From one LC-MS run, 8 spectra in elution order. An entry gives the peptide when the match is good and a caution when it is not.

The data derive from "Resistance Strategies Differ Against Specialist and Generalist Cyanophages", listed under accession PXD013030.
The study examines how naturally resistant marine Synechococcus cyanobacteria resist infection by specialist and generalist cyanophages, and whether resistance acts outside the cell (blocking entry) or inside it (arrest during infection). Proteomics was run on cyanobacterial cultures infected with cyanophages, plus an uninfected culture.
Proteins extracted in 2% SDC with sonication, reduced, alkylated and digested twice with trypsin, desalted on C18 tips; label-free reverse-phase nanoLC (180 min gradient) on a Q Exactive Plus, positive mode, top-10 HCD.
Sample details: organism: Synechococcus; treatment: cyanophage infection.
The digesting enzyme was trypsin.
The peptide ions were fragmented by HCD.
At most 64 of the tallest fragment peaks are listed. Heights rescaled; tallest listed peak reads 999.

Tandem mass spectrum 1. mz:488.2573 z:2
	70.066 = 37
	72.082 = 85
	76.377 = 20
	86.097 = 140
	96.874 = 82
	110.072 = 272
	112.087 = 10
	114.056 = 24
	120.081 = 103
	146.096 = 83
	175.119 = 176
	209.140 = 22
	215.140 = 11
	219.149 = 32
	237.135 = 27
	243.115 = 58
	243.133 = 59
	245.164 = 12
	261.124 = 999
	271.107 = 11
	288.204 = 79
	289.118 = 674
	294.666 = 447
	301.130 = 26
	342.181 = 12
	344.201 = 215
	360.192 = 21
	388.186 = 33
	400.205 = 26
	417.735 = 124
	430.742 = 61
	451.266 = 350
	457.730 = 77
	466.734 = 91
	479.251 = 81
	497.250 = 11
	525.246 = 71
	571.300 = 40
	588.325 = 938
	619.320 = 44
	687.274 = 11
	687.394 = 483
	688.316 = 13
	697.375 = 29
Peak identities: [(72.082, "Imm-V"), (86.097, "Imm-L/I"), (110.072, "Imm-H"), (112.087, "Imm-R-NH3"), (114.056, "a1"), (120.081, "Imm-F"), (175.119, "y1"), (209.140, "internal VH-CO"), (237.135, "internal VH"), (261.124, "a2"), (271.107, "b2-H2O"), (288.204, "y2"), (289.118, "b2"), (294.666, "y4^2"), (301.130, "internal HY"), (344.201, "y5^2"), (360.192, "a3"), (388.186, "b3"), (417.735, "y6^2"), (451.266, "y3"), (479.251, "precursor-H2O^2"), (497.250, "a4"), (525.246, "b4"), (571.300, "y4-NH3"), (588.325, "y4"), (687.394, "y5"), (688.316, "b5")]
Match: [+26.0157]-DFVHYLR, fair
Measured neutral mass: 974.500 Da

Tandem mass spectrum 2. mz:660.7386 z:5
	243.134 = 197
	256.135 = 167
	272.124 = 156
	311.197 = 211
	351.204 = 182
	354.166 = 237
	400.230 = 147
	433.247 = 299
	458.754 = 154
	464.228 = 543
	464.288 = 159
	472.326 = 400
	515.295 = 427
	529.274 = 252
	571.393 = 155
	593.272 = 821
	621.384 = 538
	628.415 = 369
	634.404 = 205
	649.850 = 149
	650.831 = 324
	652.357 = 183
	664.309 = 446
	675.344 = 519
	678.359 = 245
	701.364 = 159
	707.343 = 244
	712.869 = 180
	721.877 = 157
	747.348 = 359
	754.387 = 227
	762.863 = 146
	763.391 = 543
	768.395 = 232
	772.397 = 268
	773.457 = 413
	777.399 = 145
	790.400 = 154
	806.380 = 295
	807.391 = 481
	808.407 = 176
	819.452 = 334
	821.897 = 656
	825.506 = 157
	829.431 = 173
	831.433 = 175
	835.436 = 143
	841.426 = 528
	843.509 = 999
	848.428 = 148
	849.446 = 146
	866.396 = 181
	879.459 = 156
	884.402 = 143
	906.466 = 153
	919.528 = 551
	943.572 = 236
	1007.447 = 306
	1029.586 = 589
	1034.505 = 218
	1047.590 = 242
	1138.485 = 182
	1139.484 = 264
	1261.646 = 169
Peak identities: [(272.124, "internal AEA"), (400.230, "y4-CH4SO"), (458.754, "b8^2"), (464.228, "y4"), (515.295, "b9^2"), (529.274, "y5-CH4SO"), (593.272, "y5"), (649.850, "b12^2"), (664.309, "y6"), (675.344, "y13-CH4SO^2"), (678.359, "b13^2"), (707.343, "y13^2"), (712.869, "b14-H2O^2"), (721.877, "b14^2"), (762.863, "y14-NH3^2"), (763.391, "b15-H2O^2"), (772.397, "b15^2"), (777.399, "y7"), (819.452, "b7"), (821.897, "y15^2"), (841.426, "b24^3"), (879.459, "b17^2"), (1007.447, "y9"), (1029.586, "b9"), (1261.646, "b24^2")]
Match: ITHDRPVPLPGDGSTITQLGHVDDLAEAM[+15.9949]AR with an M+1 precursor, firm
Modifications: oxidation on M29
Calculated mass: 3297.6412 Da
Matched intensity: 45%
Backbone bonds with an ion: 15 of 30
Measured neutral mass: 3298.657 Da (M+1 peak)

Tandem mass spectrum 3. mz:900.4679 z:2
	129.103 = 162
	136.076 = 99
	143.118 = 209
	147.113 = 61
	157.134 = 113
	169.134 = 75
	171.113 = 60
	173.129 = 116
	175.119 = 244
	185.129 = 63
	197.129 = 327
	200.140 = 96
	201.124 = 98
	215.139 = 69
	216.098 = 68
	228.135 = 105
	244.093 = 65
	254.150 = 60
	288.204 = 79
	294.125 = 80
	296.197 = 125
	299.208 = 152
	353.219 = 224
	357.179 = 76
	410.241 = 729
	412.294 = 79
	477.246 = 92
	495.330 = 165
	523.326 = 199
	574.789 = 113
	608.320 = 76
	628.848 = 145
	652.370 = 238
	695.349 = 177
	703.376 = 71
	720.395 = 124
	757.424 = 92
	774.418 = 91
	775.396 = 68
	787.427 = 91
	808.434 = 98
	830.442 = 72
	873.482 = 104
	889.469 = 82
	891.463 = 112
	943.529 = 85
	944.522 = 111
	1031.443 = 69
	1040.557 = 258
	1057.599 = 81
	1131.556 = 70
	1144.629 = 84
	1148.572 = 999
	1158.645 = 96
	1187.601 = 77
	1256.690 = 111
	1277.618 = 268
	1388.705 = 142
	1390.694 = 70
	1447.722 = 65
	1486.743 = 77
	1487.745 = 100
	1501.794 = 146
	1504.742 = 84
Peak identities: [(143.118, "internal GL-CO"), (169.134, "a2"), (171.113, "internal GL"), (173.129, "internal LS-CO"), (175.119, "y1"), (197.129, "b2"), (201.124, "internal LS"), (216.098, "internal NE-CO"), (228.135, "internal GGL"), (244.093, "internal NE"), (296.197, "b3"), (353.219, "b4"), (357.179, "internal NEL"), (410.241, "b5"), (495.330, "a6"), (523.326, "b6"), (574.789, "y10^2"), (608.320, "y5"), (652.370, "b7"), (695.349, "y6"), (808.434, "y7"), (891.463, "precursor-H2O^2"), (1148.572, "y10"), (1277.618, "y11"), (1390.694, "y12"), (1447.722, "y13"), (1486.743, "y14-H2O"), (1487.745, "y14-H2O 13C"), (1504.742, "y14")]
Match: [+26.0157]-LGVGGLEPNELSGFQTR, good
Modifications: an acetaldehyde adduct on the N-terminus
Calculated mass: 1798.9214 Da
Matched intensity: 61%
Backbone bonds with an ion: 10 of 16
Measured neutral mass: 1798.921 Da

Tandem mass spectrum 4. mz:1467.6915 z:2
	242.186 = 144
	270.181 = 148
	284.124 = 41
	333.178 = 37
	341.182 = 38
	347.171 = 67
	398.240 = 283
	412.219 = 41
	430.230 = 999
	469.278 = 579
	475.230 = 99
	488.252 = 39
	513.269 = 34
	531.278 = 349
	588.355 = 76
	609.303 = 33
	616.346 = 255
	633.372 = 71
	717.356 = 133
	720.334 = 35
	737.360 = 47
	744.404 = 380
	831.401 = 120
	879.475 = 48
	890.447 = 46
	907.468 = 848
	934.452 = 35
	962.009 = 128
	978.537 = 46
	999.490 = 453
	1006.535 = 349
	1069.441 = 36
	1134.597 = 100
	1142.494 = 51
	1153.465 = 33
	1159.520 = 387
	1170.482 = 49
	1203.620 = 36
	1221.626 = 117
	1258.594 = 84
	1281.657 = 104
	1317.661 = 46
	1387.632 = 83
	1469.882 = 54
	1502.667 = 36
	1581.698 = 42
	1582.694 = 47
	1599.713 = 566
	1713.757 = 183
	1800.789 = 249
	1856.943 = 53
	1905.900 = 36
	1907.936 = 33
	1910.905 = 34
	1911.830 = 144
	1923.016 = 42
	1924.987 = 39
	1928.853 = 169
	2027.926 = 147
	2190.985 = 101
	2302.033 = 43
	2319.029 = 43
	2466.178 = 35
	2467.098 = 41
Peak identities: [(242.186, "a2"), (270.181, "b2"), (284.124, "internal PGE"), (333.178, "y3"), (347.171, "internal QAF"), (398.240, "b3"), (412.219, "y4-H2O"), (430.230, "y4"), (469.278, "b4"), (475.230, "internal QAFQ"), (513.269, "y5-H2O"), (531.278, "y5"), (588.355, "a5"), (616.346, "b5"), (717.356, "y6"), (744.404, "b6"), (831.401, "y7"), (879.475, "a7"), (890.447, "b7-NH3"), (907.468, "b7"), (978.537, "a8"), (999.490, "y9"), (1006.535, "b8"), (1134.597, "b9"), (1142.494, "y10-NH3"), (1159.520, "y10"), (1203.620, "b10-H2O"), (1221.626, "b10"), (1258.594, "y11"), (1317.661, "b11-H2O"), (1387.632, "y12"), (1502.667, "y13"), (1581.698, "y14-H2O"), (1582.694, "y14-NH3"), (1599.713, "y14"), (1713.757, "y15"), (1800.789, "y16"), (1911.830, "y17-NH3"), (1928.853, "y17"), (2027.926, "y18"), (2190.985, "y19"), (2319.029, "y20")]
Match: [+57.0215]-VLQAFQYVQSNPDEVC[+57.0215]PANWTPGEK, fair
Measured neutral mass: 2933.368 Da

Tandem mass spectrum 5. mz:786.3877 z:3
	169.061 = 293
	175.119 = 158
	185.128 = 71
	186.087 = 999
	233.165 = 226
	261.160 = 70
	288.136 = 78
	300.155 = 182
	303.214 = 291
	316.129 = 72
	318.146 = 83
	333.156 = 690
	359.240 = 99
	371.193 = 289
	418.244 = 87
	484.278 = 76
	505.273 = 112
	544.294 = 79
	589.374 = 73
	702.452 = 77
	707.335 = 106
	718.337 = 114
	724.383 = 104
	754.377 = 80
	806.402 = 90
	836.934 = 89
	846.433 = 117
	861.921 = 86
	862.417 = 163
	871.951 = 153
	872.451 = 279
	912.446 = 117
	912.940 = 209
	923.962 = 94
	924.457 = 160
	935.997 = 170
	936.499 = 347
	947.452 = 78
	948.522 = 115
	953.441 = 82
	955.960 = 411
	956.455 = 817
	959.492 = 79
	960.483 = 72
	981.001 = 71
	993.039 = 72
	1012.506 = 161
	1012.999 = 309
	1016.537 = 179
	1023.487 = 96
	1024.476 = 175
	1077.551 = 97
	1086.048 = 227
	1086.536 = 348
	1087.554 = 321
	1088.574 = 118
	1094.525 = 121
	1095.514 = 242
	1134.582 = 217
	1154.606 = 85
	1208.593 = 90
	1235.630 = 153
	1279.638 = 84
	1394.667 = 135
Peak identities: [(169.061, "b2-NH3"), (175.119, "y1"), (185.128, "internal AL"), (186.087, "b2"), (233.165, "internal FI-CO"), (261.160, "internal FI"), (300.155, "internal IDA"), (303.214, "y2"), (316.129, "b3-NH3"), (333.156, "b3"), (371.193, "internal DALA"), (418.244, "y3"), (505.273, "y4"), (707.335, "y6"), (754.377, "y14^2"), (806.402, "y7"), (862.417, "y16^2"), (912.940, "y17^2"), (924.457, "y18-CH4SO^2"), (947.452, "y18-H2O^2"), (953.441, "y8"), (956.455, "y18^2"), (960.483, "y9-CH4SO"), (981.001, "y19-CH4SO^2"), (1012.999, "y19^2"), (1024.476, "y9"), (1086.536, "y20^2"), (1095.514, "y10"), (1208.593, "y11"), (1279.638, "y12"), (1394.667, "y13")]
Match: GQFISTSEIDALAAM[+15.9949]VSDSN[+0.9840]KR, good
Modifications: oxidation on M15 and deamidation on N20
Calculated mass: 2356.1217 Da
Matched intensity: 59%
Backbone bonds with an ion: 18 of 21
Measured neutral mass: 2356.141 Da

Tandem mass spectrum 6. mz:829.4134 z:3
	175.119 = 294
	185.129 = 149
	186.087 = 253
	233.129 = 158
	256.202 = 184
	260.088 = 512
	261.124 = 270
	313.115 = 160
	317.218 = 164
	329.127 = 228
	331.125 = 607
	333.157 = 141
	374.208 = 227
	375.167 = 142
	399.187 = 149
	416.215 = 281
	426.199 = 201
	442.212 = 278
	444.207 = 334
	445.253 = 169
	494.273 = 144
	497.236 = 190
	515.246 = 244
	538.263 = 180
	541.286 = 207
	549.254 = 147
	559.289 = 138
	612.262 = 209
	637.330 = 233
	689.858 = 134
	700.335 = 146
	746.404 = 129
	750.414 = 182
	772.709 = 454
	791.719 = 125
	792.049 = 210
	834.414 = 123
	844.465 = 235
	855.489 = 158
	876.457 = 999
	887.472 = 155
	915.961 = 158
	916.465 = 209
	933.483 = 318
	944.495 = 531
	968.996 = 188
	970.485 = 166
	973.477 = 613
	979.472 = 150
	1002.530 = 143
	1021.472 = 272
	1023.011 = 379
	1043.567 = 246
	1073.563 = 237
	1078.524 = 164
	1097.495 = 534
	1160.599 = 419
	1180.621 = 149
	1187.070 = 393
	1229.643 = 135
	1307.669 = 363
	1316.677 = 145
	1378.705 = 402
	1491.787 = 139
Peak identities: [(175.119, "y1"), (261.124, "y4-NH3^2"), (538.263, "y4"), (637.330, "y5"), (750.414, "y6"), (887.472, "y7"), (915.961, "y17^2"), (916.465, "y17^2 13C"), (944.495, "y8"), (1043.567, "y9"), (1229.643, "y10"), (1316.677, "y11")]
Match: [+42.0106]-VGPM[+15.9949]VNGDGLATSWVGHIVFTDR, speculative
Measured neutral mass: 2485.218 Da

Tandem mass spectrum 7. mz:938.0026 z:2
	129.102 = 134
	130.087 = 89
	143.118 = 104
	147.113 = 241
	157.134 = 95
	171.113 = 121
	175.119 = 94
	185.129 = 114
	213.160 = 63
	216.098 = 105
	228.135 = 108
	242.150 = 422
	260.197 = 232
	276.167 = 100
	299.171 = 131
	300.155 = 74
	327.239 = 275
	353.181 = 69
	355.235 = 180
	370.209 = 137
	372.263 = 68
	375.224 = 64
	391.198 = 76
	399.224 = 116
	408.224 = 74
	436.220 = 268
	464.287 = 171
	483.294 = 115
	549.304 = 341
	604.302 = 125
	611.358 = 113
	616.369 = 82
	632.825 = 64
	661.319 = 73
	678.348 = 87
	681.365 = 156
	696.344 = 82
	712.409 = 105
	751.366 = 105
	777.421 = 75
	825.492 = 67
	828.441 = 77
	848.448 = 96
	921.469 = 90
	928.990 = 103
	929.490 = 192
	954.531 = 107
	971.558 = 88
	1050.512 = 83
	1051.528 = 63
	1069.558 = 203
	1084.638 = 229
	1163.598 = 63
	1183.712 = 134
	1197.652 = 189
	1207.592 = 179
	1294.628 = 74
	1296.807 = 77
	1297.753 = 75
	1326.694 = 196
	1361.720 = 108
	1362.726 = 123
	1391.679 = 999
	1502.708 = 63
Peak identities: [(129.102, "y1-H2O"), (130.087, "y1-NH3"), (147.113, "y1"), (216.098, "b2"), (260.197, "y2"), (370.209, "internal LQQ"), (375.224, "y3"), (616.369, "y5"), (825.492, "y7-H2O"), (928.990, "precursor-H2O^2"), (929.490, "precursor-NH3^2"), (954.531, "y8-NH3"), (971.558, "y8"), (1084.638, "y9"), (1183.712, "y10")]
Match: SQSQ[+0.9840]M[+15.9949]LVLQQVLQDLK, tentative; SQSQM[+15.9949]LVLQQVLQDLK with an M+1 precursor, speculative; SQ[+0.9840]SQM[+15.9949]LVLQQVLQDLK, speculative
Measured neutral mass: 1873.991 Da

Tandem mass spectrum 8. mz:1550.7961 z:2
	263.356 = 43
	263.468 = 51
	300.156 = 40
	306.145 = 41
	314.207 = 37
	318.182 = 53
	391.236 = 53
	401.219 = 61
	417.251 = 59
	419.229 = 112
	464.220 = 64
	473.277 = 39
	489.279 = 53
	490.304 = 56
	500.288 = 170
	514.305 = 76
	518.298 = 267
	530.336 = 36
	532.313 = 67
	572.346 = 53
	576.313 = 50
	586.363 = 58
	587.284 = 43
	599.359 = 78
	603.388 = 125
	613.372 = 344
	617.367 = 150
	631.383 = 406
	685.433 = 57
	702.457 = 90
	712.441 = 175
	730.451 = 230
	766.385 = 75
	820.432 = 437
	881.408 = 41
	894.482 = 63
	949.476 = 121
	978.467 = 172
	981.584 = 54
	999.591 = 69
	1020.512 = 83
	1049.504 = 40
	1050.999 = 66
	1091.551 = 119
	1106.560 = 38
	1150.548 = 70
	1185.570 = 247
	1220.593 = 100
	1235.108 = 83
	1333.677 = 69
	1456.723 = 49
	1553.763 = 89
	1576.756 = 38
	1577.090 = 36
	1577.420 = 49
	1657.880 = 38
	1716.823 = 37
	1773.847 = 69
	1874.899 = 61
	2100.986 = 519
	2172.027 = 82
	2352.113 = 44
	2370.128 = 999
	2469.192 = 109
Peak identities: [(306.145, "internal TFG"), (314.207, "b3"), (318.182, "internal FGI"), (417.251, "internal FGIV"), (419.229, "internal TFGI"), (489.279, "y5"), (490.304, "a5"), (500.288, "b5-H2O"), (518.298, "b5"), (576.313, "y6"), (603.388, "a6"), (613.372, "b6-H2O"), (631.383, "b6"), (702.457, "a7"), (712.441, "b7-H2O"), (730.451, "b7"), (820.432, "y8"), (949.476, "y9"), (981.584, "b10-H2O"), (999.591, "b10"), (1020.512, "y10"), (1050.999, "y20^2"), (1091.551, "y11"), (1185.570, "y23^2"), (1220.593, "y12"), (1235.108, "y24^2"), (1333.677, "y13"), (1553.763, "y15"), (1716.823, "y16"), (1773.847, "y17"), (1874.899, "y18"), (2100.986, "y20"), (2172.027, "y21"), (2352.113, "y23-H2O"), (2370.128, "y23"), (2469.192, "y24")]
Match: LVTFGIVPTAPETGYGYIEAAEPFSGGSLR with an M+1 precursor, firm
Modifications: none
Calculated mass: 3098.5601 Da
Matched intensity: 77%
Backbone bonds with an ion: 18 of 29
Measured neutral mass: 3099.578 Da (M+1 peak)